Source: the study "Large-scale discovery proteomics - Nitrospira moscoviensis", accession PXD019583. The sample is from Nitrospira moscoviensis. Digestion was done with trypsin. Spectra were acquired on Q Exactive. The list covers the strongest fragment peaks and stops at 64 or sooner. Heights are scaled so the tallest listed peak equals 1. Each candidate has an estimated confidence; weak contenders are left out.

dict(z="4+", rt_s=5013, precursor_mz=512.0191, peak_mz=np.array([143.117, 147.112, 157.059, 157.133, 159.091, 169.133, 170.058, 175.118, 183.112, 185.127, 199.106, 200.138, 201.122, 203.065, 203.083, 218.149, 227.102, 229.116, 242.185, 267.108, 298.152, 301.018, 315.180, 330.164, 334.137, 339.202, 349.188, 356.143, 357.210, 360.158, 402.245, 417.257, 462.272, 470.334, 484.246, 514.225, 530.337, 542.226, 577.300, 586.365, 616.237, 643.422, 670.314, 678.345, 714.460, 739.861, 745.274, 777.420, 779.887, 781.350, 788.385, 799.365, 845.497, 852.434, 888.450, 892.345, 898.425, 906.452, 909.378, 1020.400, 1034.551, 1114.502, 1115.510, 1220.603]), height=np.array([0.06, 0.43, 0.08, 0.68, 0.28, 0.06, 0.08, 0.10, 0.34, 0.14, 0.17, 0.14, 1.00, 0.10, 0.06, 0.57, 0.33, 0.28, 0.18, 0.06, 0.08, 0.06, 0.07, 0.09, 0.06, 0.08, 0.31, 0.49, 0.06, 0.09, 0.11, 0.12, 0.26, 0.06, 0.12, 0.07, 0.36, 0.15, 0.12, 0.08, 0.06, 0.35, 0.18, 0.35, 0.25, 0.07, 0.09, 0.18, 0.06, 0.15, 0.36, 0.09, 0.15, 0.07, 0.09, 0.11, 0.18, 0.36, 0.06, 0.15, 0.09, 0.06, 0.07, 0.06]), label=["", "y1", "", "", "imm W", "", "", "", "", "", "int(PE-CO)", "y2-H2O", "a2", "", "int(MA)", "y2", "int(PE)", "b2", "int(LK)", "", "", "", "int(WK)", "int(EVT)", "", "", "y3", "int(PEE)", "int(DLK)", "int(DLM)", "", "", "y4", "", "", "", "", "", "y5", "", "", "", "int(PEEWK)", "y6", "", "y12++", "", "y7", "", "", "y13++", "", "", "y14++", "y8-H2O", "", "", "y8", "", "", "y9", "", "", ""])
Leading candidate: LDLKPEEWKEVTDLMAK (near certain, 99%)
Mods: none
Theoretical neutral mass: 2044.0551 Da
Protein match: Uncharacterized protein (NITMOv2_0040, A0A0K2G6L0)
Taxon: Nitrospira moscoviensis
Order not shown by the fragments: L1-D2, E6-W8